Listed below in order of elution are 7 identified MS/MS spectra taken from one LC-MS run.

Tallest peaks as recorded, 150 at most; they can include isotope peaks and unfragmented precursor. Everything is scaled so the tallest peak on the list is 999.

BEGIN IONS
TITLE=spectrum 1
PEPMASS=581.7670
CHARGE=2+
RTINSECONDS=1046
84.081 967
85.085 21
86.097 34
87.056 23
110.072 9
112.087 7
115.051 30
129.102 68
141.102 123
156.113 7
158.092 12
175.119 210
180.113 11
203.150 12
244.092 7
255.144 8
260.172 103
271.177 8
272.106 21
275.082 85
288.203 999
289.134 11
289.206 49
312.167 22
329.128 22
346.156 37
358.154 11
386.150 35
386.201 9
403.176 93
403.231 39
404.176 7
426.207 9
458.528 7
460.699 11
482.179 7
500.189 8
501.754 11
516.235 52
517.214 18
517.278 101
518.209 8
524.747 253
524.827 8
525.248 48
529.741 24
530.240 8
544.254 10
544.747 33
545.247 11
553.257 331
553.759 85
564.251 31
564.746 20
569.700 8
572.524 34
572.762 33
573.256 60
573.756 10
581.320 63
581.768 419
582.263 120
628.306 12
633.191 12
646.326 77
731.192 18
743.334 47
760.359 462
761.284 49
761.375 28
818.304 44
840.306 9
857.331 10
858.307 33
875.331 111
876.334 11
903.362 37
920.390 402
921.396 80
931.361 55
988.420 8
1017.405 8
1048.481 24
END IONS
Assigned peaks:
mz,ion
175.119,y1
288.203,y2
403.231,y3
517.278,y4
760.359,y6
920.390,y7
460.699,y7(2+)
403.176,b2
517.214,b3
875.331,b6
988.420,b7
158.092,y1-NH3
271.177,y2-NH3
386.201,y3-NH3
628.306,y5-H2O
743.334,y6-NH3
903.362,y7-NH3
386.150,b2-NH3
500.189,b3-NH3
858.307,b6-NH3
572.762,parent-H2O(2+)
573.256,parent-NH3(2+)
581.768,parent(2+)
244.092,internal NE
275.082,internal C(+57.02)N
86.097,immonium L/I
87.056,immonium N
112.087,immonium R-NH3
289.206,y2 isotope
404.176,b2 isotope
573.756,parent-NH3(2+) isotope
876.334,b6 isotope
921.396,y7 isotope
Top candidate: K(+114.04)C(+57.02)NENDIR
Probability correct: 99%

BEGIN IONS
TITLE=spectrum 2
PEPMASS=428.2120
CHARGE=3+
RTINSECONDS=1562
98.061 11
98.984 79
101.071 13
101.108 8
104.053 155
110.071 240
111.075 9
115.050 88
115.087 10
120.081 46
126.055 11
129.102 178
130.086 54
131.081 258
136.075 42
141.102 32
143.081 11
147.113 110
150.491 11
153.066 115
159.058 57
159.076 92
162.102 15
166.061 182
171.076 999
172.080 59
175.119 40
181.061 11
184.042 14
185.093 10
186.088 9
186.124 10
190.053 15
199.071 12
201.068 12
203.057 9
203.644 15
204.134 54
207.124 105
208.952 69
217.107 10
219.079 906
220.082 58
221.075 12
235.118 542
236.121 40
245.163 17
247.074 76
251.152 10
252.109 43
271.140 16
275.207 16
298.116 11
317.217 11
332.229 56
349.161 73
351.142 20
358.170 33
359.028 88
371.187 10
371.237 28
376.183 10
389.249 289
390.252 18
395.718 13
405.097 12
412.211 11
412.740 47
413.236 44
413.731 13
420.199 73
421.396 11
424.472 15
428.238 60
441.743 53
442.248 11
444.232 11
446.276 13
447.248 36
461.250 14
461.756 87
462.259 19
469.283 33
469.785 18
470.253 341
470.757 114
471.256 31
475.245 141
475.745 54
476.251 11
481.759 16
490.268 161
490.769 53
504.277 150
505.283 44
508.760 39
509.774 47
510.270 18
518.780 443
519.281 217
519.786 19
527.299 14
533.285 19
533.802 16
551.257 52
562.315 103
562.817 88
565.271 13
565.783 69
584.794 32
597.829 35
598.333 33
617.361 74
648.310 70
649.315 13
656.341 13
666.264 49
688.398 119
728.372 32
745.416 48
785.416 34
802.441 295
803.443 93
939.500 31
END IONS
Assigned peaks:
mz,ion
147.113,y1
389.249,y2
504.277,y3
617.361,y4
688.398,y5
802.441,y6
939.500,y7
470.253,y7(2+)
518.780,y8(2+)
247.074,b2
298.116,b5(2+)
666.264,b6
129.102,y1-H2O
130.086,y1-NH3
371.237,y2-H2O
785.416,y6-NH3
461.250,y7-H2O(2+)
509.774,y8-H2O(2+)
219.079,a2
186.088,internal NA
207.124,internal PH-CO
235.118,internal PH
252.109,internal HN
349.161,internal PHN
358.170,internal DK(+114.04)
420.199,internal PHNA
471.256,internal LDK(+114.04)
533.285,internal PHNAL
648.310,internal PHNALD
101.108,immonium K
104.053,immonium M
110.071,immonium H
111.075,immonium H isotope
220.082,a2 isotope
236.121,internal PH isotope
390.252,y2 isotope
470.757,y7(2+) isotope
505.283,y3 isotope
519.281,y8(2+) isotope
519.786,y8(2+) 2nd isotope
649.315,internal PHNALD isotope
803.443,y6 isotope
Top candidate: DMPHNALDK(+114.04)K
Probability correct: 99%

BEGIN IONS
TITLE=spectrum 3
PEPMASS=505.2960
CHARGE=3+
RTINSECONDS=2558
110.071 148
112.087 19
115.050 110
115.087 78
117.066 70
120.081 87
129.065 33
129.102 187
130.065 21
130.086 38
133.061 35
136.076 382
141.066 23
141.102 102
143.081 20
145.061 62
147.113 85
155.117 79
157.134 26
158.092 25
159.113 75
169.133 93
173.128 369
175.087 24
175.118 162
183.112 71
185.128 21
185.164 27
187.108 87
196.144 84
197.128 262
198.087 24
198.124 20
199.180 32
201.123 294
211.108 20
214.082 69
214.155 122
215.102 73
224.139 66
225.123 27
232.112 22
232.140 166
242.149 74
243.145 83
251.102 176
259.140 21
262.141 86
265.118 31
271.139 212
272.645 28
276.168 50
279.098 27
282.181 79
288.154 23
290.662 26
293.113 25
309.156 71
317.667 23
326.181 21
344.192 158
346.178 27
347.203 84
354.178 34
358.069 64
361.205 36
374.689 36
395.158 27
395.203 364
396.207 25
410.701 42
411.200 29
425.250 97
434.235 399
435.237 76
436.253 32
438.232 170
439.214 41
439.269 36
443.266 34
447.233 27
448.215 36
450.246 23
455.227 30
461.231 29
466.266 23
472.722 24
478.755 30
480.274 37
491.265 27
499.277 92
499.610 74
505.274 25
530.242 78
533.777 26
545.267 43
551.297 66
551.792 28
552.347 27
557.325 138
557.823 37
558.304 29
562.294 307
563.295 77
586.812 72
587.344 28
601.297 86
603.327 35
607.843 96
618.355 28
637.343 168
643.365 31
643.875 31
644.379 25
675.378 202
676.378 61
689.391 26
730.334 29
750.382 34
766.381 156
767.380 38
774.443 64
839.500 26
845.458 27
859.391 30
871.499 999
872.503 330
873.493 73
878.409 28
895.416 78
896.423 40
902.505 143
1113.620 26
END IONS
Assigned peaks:
mz,ion
175.118,y1
276.168,y2
347.203,y3
434.235,y4
562.294,y5
675.378,y6
774.443,y7
871.499,y8
436.253,y8(2+)
557.325,y9(2+)
607.843,y10(2+)
201.123,b2
839.500,b7
158.092,y1-NH3
259.140,y2-NH3
545.267,y5-NH3
272.645,y5-H2O(2+)
183.112,b2-H2O
282.181,b3-H2O
173.128,a2
288.154,internal SVT
439.269,internal K(+114.04)PV
552.347,internal K(+114.04)PVL
112.087,immonium R-NH3
435.237,y4 isotope
557.823,y9(2+) isotope
563.295,y5 isotope
676.378,y6 isotope
872.503,y8 isotope
Top candidate: LSVTK(+114.04)PVLQSATR
Probability correct: 99%

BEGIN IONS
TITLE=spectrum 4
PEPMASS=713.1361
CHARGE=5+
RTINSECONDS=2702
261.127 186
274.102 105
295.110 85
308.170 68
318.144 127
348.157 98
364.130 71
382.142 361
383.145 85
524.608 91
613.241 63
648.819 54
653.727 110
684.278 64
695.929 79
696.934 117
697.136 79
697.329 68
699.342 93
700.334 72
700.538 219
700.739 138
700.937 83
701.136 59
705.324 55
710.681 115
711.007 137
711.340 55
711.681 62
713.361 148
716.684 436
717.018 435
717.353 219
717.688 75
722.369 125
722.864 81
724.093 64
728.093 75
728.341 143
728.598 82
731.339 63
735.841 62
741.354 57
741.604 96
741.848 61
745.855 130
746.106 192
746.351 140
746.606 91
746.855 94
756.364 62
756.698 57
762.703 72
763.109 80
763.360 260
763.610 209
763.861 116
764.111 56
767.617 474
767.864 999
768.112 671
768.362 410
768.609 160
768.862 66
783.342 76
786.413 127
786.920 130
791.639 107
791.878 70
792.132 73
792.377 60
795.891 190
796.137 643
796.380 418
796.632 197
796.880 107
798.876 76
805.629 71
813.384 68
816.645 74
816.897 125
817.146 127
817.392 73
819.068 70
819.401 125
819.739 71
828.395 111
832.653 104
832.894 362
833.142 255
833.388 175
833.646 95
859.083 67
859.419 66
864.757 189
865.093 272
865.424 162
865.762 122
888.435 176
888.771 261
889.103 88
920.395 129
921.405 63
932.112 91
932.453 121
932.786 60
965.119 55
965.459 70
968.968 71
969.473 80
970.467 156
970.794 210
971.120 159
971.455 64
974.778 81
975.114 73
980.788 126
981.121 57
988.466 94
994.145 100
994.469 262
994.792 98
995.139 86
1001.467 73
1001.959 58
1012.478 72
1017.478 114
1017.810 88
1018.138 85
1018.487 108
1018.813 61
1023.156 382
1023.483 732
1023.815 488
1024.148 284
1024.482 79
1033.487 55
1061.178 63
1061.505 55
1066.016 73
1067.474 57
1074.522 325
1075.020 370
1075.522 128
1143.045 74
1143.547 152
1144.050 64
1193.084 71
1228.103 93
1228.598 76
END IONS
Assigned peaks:
mz,ion
722.369,y11(2+)
786.413,y12(2+)
524.608,y12(3+)
968.968,y15(2+)
1074.522,y17(2+)
716.684,y17(3+)
1143.045,y18(2+)
1228.103,y20(2+)
819.068,y20(3+)
864.757,y21(3+)
888.435,y22(3+)
932.112,y23(3+)
970.467,y24(3+)
994.145,y25(3+)
1023.156,y26(3+)
382.142,b3
1017.478,y16-NH3(2+)
1066.016,y17-NH3(2+)
318.144,b3-CH4SO
364.130,b3-H2O
700.334,parent-CH4SO(5+)
274.102,internal SAD
308.170,internal HAV
348.157,internal M(+15.99)IS
705.324,internal PNYSDK
383.145,b3 isotope
700.538,parent-CH4SO(5+) isotope
700.739,parent-CH4SO(5+) 2nd isotope
700.937,parent-CH4SO(5+) 3rd isotope
717.018,y17(3+) isotope
717.353,y17(3+) 2nd isotope
717.688,y17(3+) 3rd isotope
786.920,y12(2+) isotope
819.401,y20(3+) isotope
819.739,y20(3+) 2nd isotope
865.093,y21(3+) isotope
865.424,y21(3+) 2nd isotope
865.762,y21(3+) 3rd isotope
888.771,y22(3+) isotope
889.103,y22(3+) 2nd isotope
932.453,y23(3+) isotope
932.786,y23(3+) 2nd isotope
969.473,y15(2+) isotope
970.794,y24(3+) isotope
1023.483,y26(3+) isotope
1023.815,y26(3+) 2nd isotope
1024.148,y26(3+) 3rd isotope
1075.020,y17(2+) isotope
1075.522,y17(2+) 2nd isotope
1143.547,y18(2+) isotope
1144.050,y18(2+) 2nd isotope
1228.598,y20(2+) isotope
Top candidate: SFM(+15.99)ISADMAHAVHPNYSDKHEENHRPLFHK
Probability correct: 98%

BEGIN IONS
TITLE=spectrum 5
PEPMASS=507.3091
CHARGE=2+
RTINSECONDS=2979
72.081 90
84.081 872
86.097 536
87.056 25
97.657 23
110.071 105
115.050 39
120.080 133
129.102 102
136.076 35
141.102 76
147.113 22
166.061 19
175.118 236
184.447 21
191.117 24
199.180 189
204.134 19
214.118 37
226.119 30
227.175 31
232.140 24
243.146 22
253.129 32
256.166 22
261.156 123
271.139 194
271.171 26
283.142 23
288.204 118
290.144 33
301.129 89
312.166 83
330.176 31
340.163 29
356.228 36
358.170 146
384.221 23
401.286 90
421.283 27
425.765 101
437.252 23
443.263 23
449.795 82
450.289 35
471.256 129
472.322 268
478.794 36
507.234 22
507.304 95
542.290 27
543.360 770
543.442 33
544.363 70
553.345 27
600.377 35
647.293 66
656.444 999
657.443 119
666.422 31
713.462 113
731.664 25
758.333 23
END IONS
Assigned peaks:
mz,ion
175.118,y1
288.204,y2
401.286,y3
472.322,y4
543.360,y5
656.444,y6
449.795,y7(2+)
358.170,b2
471.256,b3
542.290,b4
340.163,b2-H2O
330.176,a2
443.263,a3
507.304,parent(2+)
199.180,internal IL-CO
227.175,internal IL
256.166,internal LAA
356.228,internal K(+114.04)L
86.097,immonium L/I
544.363,y5 isotope
657.443,y6 isotope
Top candidate: DK(+114.04)LAAILR
Probability correct: 99%

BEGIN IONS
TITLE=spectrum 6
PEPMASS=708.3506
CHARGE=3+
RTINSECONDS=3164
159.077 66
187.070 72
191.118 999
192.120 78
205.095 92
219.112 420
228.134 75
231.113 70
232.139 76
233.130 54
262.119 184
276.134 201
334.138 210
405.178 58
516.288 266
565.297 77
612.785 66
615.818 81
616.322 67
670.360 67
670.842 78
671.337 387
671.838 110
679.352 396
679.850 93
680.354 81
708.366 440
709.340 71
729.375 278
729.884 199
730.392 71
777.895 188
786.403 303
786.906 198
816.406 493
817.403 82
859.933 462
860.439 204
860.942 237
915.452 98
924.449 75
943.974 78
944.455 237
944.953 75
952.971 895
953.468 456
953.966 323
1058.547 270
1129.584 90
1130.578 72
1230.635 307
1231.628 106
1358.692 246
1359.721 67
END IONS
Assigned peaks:
mz,ion
232.139,y2
516.288,y5
679.352,y6
816.406,y7
1058.547,y8
1129.584,y9
565.297,y9(2+)
1230.635,y10
615.818,y10(2+)
1358.692,y11
729.375,y12(2+)
786.403,y13(2+)
859.933,y14(2+)
924.449,y15(2+)
952.971,y16(2+)
219.112,b2
276.134,b3
405.178,b4
670.842,y11-H2O(2+)
671.337,y11-NH3(2+)
777.895,y13-NH3(2+)
915.452,y15-H2O(2+)
943.974,y16-H2O(2+)
944.455,y16-NH3(2+)
191.118,a2
159.077,internal GE-CO
187.070,internal GE
205.095,internal FG
228.134,internal VQ
262.119,internal FN
334.138,internal FGE
192.120,a2 isotope
616.322,y10(2+) isotope
671.838,y11-NH3(2+) isotope
680.354,y6 isotope
786.906,y13(2+) isotope
817.403,y7 isotope
860.439,y14(2+) isotope
860.942,y14(2+) 2nd isotope
944.953,y16-NH3(2+) isotope
953.468,y16(2+) isotope
953.966,y16(2+) 2nd isotope
1130.578,y9 isotope
1231.628,y10 isotope
Top candidate: AFGEFNVQTAK(+114.04)HYGNLGR
Probability correct: 99%

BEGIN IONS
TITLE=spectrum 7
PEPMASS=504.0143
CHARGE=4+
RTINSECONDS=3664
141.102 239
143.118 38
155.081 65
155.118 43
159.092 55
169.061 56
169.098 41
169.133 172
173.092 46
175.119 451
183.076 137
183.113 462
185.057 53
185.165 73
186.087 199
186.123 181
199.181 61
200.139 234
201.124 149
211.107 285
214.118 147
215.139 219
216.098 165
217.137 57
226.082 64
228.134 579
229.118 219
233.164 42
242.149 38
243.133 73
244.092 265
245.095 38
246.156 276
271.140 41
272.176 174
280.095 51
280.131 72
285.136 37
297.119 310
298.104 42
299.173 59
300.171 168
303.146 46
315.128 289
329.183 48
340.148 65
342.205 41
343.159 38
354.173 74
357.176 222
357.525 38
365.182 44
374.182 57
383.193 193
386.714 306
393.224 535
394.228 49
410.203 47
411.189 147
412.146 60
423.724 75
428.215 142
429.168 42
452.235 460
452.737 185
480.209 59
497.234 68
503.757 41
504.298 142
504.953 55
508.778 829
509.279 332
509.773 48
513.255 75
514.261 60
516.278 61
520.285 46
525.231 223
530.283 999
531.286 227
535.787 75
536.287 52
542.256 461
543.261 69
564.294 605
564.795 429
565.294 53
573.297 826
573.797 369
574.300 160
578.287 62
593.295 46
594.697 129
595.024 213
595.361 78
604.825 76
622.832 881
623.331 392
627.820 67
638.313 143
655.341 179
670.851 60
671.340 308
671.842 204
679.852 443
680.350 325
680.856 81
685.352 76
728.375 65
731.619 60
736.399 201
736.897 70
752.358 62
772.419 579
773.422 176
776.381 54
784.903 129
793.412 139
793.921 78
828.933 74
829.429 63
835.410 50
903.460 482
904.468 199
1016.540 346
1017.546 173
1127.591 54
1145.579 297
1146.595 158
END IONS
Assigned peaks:
mz,ion
175.119,y1
246.156,y2
393.224,y3
530.283,y4
772.419,y5
386.714,y5(2+)
903.460,y6
452.235,y6(2+)
1016.540,y7
508.778,y7(2+)
1145.579,y8
573.297,y8(2+)
622.832,y9(2+)
679.852,y10(2+)
736.399,y11(2+)
793.412,y12(2+)
828.933,y13(2+)
228.134,b2
357.176,b3
428.215,b4
542.256,b5
655.341,b6
513.255,y4-NH3
564.294,y8-H2O(2+)
670.851,y10-H2O(2+)
671.340,y10-NH3(2+)
784.903,y12-NH3(2+)
211.107,b2-NH3
340.148,b3-NH3
410.203,b4-H2O
411.189,b4-NH3
525.231,b5-NH3
638.313,b6-NH3
752.358,b7-NH3
200.139,a2
329.183,a3
514.261,a5
186.087,internal AN
186.123,internal NV-CO
201.124,internal VE-CO
214.118,internal NV
215.139,internal EL-CO
216.098,internal NE-CO
226.082,internal NE-H2O
229.118,internal VE
243.133,internal EL
244.092,internal NE
285.136,internal HF
297.119,internal NEA-H2O
299.173,internal ANL
315.128,internal NEA
342.205,internal VEL
343.159,internal NVE
245.095,internal NE isotope
394.228,y3 isotope
452.737,y6(2+) isotope
509.279,y7(2+) isotope
531.286,y4 isotope
543.261,b5 isotope
564.795,y8-H2O(2+) isotope
565.294,y8-H2O(2+) 2nd isotope
573.797,y8(2+) isotope
574.300,y8(2+) 2nd isotope
623.331,y9(2+) isotope
671.842,y10-NH3(2+) isotope
680.350,y10(2+) isotope
680.856,y10(2+) 2nd isotope
736.897,y11(2+) isotope
773.422,y5 isotope
829.429,y13(2+) isotope
904.468,y6 isotope
1017.546,y7 isotope
Top candidate: LNEANLNVELMK(+114.04)HFAR
Probability correct: 99%

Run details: Sample from Mus musculus. The sample: material: macrophages; treatment: interleukin-4; extract: K-ε-GG ubiquitin remnant peptide enrichment. Protease used: trypsin. For these measurements the instrument was Q Exactive and fragmentation was done by HCD.